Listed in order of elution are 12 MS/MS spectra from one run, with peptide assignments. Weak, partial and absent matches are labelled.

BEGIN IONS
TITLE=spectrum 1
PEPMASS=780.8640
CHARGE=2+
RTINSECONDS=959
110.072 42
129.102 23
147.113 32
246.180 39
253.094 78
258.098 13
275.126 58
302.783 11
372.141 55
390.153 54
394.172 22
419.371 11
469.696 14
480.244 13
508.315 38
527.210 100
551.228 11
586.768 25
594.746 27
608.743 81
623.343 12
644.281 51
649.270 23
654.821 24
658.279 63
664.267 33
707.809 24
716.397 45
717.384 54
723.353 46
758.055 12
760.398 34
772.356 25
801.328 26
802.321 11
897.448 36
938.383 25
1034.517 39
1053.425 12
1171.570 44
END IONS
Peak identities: b4 (527.21), b9++ (608.74), b2 (253.09), b10++ (658.28), HH internal (275.13), b3-H2O (372.14), b3 (390.15), y11++ (723.35), y9 (1171.57), imm(H) (110.07), y2 (246.18), y8 (1034.52), y4 (508.32), y7 (897.45), y6 (760.40), b5 (664.27), y1 (147.11), b6 (801.33), b7 (938.38), p-NH3++ (772.36), y10++ (654.82), b11++ (707.81), y1-H2O (129.10), b10-H2O++ (649.27), b7++ (469.70), b8 (1053.43), y5 (623.34)
Putative IDs:
1) DHHHHHHDYVVK (confidence 99%)
Mods: none

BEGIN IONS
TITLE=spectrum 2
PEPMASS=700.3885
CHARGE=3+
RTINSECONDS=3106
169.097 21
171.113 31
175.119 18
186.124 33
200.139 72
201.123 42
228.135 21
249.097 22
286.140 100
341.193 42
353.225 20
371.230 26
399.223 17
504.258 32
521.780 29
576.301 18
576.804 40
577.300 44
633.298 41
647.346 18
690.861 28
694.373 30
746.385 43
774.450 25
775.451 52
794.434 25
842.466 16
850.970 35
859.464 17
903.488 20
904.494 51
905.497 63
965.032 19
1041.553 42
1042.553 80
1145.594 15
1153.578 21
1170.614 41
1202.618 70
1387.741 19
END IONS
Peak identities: b3 (286.14), y12 (1202.62), y6 (746.39), y3 (341.19), y5 (633.30), y16++ (850.97), y2-H2O (186.12), y4 (504.26), b2 (171.11), y13++ (694.37), a4 (371.23), y15++ (794.43), y18++ (965.03), y13 (1387.74), y7 (859.46), b4 (399.22), y11 (1145.59)
Putative IDs:
1) VADILTVK(+57.02)GGTGAIIEYHGK (confidence 75%)

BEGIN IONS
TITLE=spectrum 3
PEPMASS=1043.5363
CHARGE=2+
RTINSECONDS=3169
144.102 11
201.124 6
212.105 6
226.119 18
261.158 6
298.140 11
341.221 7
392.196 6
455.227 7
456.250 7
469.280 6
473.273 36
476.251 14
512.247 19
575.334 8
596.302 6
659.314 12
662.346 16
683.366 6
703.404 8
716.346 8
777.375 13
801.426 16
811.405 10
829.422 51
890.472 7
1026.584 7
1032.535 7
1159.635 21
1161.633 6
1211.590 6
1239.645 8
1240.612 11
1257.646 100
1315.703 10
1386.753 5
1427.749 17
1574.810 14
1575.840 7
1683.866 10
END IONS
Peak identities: y12 (1257.65), b8 (829.42), b5 (512.25), PQ internal (226.12), y14 (1427.75), y6 (662.35), a8 (801.43), y15 (1574.81), y4 (476.25), y7 (777.38), b6 (659.31), y12-NH3 (1240.61), b8-H2O (811.41), y12-H2O (1239.65), b7 (716.35), y10 (1032.54), y8 (890.47), b2 (212.11), PQAAID internal (596.30), y2 (261.16)
Putative IDs:
1) (+57.02)-GPDGKFGIPQAAIDSVNTNK (confidence 50%)
2) GPDGK(+57.02)FGIPQAAIDSVNTNK (confidence 20%)
Same sequence; the site is what is uncertain.

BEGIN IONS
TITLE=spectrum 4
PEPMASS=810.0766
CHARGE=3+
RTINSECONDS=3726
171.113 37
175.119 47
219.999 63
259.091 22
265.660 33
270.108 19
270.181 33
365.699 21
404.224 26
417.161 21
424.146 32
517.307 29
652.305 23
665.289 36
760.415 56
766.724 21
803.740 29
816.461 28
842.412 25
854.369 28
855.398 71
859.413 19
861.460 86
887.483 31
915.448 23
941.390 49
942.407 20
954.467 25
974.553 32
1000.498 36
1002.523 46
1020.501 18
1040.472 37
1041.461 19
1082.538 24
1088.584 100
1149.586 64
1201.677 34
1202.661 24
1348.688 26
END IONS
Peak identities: y19++ (1149.59), y1 (175.12), y4++ (265.66), p-H2O+++ (803.74), y7-NH3 (842.41), b18-H2O++ (1082.54), y15++ (915.45), y19+++ (766.72), y6++ (365.70), y17-NH3++ (1020.50)
Putative IDs:
1) ELQARIEELEEEVEAERQAR at M+1 (confidence 90%)
Mods: none

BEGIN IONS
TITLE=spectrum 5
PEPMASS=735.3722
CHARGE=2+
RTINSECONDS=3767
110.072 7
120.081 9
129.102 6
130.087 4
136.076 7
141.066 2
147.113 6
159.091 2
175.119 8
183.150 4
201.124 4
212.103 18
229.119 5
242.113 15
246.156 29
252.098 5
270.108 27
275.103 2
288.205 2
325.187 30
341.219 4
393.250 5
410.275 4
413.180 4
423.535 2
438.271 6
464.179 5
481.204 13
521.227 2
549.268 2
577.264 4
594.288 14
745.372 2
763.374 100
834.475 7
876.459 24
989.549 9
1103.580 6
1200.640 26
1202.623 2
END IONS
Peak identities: y7 (763.37), PNL internal (325.19), y2 (246.16), b2 (270.11), y11 (1200.64), y8 (876.46), NP internal (212.10), a2 (242.11), b5 (594.29), b4 (481.20), y9 (989.55), imm(F) (120.08), y1 (175.12), y10 (1103.58), PNLI internal (438.27), b4-NH3 (464.18), b2-H2O (252.10), NLI internal (341.22), b5-NH3 (577.26)
Putative IDs:
1) (+26.02)-ENPNLIPSAFDAR (confidence 85%)
Mods: an acetaldehyde adduct on the N-terminus

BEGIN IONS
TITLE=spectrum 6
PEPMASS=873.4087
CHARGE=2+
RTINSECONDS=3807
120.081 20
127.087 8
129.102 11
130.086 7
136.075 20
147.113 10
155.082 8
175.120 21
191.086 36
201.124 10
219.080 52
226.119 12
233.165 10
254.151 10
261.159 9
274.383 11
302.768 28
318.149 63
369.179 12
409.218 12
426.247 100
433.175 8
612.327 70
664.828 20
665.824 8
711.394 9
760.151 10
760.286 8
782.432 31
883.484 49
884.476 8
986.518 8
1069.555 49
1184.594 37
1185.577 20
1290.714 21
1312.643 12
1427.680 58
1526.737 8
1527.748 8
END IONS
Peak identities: y4 (426.25), y5 (612.33), b3 (318.15), y12 (1427.68), b2 (219.08), y8 (883.48), y9 (1069.56), y10 (1184.59), a2 (191.09), y7 (782.43), y1 (175.12), b4-CH4SO (369.18), y11 (1312.64), y4-NH3 (409.22), b3-CH4SO (254.15), y6 (711.39), y13 iso1 (1527.75), b4 (433.18), y13 (1526.74), b2-CH4SO (155.08)
Putative IDs:
1) M(+15.99)AVDQDWTAVWPGPR at M+1 (confidence 99%)
Mods: oxidation on M1

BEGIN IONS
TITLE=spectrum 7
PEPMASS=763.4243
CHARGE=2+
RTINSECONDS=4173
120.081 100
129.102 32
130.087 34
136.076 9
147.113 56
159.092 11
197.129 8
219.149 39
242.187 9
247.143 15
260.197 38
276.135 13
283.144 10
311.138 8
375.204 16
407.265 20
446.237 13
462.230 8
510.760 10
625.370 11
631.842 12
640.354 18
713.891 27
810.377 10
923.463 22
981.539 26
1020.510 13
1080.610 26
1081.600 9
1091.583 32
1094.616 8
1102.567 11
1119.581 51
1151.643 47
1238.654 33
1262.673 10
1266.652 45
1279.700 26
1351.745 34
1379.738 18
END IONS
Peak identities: imm(F) (120.08), y1 (147.11), b10 (1119.58), y10 (1151.64), b11 (1266.65), a2 (219.15), y2 (260.20), y1-NH3 (130.09), a12 (1351.75), a11 (1238.65), a10 (1091.58), y1-H2O (129.10), y12++ (713.89), y8 (981.54), y11 (1279.70), y9 (1080.61), b8 (923.46), y3 (407.27), b12 (1379.74), y11++ (640.35), b3 (375.20), b2 (247.14), b9 (1020.51), FQ internal (276.14), b4 (446.24), y11-NH3++ (631.84), b10-NH3 (1102.57), y11-NH3 (1262.67), b7 (810.38), y2-H2O (242.19), PV internal (197.13)
Putative IDs:
1) VFQAVNELPVFLK, carrying a sodium ion in place of a proton (+21.982 Da) at an undetermined site (confidence 90%)

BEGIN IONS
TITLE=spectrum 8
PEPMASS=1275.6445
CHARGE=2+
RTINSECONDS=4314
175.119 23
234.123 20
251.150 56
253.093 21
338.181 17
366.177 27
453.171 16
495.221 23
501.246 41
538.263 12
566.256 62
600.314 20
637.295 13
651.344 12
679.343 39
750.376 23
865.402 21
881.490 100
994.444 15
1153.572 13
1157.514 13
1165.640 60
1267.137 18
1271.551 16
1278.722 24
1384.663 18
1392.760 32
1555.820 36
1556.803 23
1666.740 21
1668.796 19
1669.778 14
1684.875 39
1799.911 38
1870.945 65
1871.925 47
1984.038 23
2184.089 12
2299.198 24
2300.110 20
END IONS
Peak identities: y7 (881.49), y16 (1870.95), b5 (566.26), y10 (1165.64), b2 (251.15), y3 (501.25), b6 (679.34), y14 (1684.88), y15 (1799.91), y13 (1555.82), y12 (1392.76), b3 (366.18), y11 (1278.72), b4 (495.22), y1 (175.12), y17 (1984.04), b7 (750.38), b8 (865.40), HD internal (253.09), y4 (600.31), b15 (1668.80), y2 (338.18), HDEA internal (453.17), b11 (1271.55), b9 (994.44), b10 (1157.51), y19 (2184.09), a5 (538.26), a6 (651.34)
Putative IDs:
1) IHDEALADEYNLGNLPALVYYR at M+1 (confidence 99%)
Mods: none

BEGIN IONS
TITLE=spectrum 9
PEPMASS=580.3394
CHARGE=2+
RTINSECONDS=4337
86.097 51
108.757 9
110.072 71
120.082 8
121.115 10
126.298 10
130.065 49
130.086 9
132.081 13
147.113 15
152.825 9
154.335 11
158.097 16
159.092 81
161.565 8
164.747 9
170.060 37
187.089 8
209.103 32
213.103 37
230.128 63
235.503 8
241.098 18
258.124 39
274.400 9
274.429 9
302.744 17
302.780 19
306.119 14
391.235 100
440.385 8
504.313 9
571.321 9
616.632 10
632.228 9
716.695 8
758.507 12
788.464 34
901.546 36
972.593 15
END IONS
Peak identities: y3 (391.24), imm(W) (159.09), a2 (230.13), imm(L/I) (86.10), b2 (258.12), y8 (901.55), y7 (788.46), y1 (147.11), y9 (972.59), y1-NH3 (130.09), y4 (504.31), p-NH3++ (571.32), imm(F) (120.08)
Putative IDs:
1) WALGLNLPFK at M+1 (confidence 99%)
Mods: none

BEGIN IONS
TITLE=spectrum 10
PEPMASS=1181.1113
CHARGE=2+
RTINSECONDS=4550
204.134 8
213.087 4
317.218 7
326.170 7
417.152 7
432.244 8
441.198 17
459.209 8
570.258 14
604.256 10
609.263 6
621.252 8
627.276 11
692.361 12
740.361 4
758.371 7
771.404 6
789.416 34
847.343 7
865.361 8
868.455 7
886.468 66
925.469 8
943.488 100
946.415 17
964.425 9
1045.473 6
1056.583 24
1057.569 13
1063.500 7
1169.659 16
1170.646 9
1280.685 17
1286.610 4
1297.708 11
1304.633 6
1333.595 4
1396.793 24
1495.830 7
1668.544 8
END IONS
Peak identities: y9 (943.49), y8 (886.47), y7 (789.42), y10 (1056.58), y13 (1396.79), b8-H2O (946.42), b4-H2O (441.20), y12-NH3 (1280.69), y11 (1169.66), PPPYD internal (570.26), y6 (692.36), y12 (1297.71), b5-H2O (604.26), b8 (964.43), y9-H2O (925.47), b7 (865.36), b4 (459.21), y2 (204.13), y4 (432.24), y3 (317.22), y14 (1495.83), y8-H2O (868.46), b7-H2O (847.34), b9 (1063.50), b3-H2O (326.17), b11 (1304.63), b9-H2O (1045.47), y7-H2O (771.40), b2-H2O (213.09), b11-H2O (1286.61)
Putative IDs:
1) ETLDYDQVVQLIGPPPYDLGK at M+1 (confidence 99%)
Mods: none

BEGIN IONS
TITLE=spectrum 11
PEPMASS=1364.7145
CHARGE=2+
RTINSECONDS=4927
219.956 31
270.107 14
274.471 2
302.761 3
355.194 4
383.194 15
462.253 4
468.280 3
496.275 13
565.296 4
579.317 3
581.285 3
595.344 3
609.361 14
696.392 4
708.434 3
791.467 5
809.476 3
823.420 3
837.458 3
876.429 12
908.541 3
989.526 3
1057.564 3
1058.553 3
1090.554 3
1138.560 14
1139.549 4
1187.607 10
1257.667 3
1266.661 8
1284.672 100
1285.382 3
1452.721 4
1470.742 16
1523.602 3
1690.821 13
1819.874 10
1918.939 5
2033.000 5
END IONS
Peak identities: y12 (1284.67), y13 (1470.74), PGDI internal (383.19), PGD internal (270.11), PGDIIL internal (609.36), y15 (1690.82), PGDII internal (496.28), y8 (876.43), y11 (1187.61), y16 (1819.87), y12-H2O (1266.66), y17 (1918.94), b8-H2O (791.47), b7 (696.39), b4 (355.19), y4 (462.25), y13-H2O (1452.72), b6-H2O (565.30), y9 (989.53), y10 (1090.55), b12 (1257.67), b9 (908.54), b8 (809.48)
Putative IDs:
1) VTPGDIILVEGYWPPTIGDEISLDK at M+1 (confidence 98%)
Mods: none

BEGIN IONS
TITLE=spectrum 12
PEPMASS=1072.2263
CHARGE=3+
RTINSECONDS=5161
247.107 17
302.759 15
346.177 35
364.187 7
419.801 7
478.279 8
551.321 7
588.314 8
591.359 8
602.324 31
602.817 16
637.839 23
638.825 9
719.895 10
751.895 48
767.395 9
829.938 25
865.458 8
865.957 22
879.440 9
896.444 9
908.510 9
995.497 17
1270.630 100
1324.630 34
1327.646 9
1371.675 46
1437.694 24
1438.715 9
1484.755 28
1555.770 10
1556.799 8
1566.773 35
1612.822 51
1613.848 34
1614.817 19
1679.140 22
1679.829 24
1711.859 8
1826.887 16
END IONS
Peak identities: y9 (1270.63), y13 (1612.82), b14++ (751.90), y10 (1371.68), TPF internal (346.18), b11++ (602.32), y11 (1484.76), b16++ (829.94), b12++ (637.84), b17++ iso1 (865.96), y15 (1826.89), b8 (908.51), y6 (879.44), b4 (478.28), y14 (1711.86), b17++ (865.46), b5 (591.36)
Putative IDs:
1) ILNHIM(+15.99)AVGTHALDVGALTPFFWLFEER at M+1 (confidence 90%)
Mods: oxidation on M6

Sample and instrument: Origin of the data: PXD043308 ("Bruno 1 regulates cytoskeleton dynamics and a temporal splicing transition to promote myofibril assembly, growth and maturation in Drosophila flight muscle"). The material is from Drosophila melanogaster. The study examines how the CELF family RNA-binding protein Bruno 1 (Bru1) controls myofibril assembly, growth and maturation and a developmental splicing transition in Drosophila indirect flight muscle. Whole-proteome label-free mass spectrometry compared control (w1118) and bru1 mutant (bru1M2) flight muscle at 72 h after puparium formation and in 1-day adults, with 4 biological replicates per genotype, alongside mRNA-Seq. Dissected flight muscle (30 flies per sample) processed with iST kit (trypsin); peptides separated on 25 cm C18 nanoLC column, 100 min gradient; Q Exactive HF, data-dependent top-10 acquisition, label-free. Sample conditions: material: flight muscle. Digestion of the proteins employed trypsin. Which instrument and fragmentation? Q Exactive HF and HCD.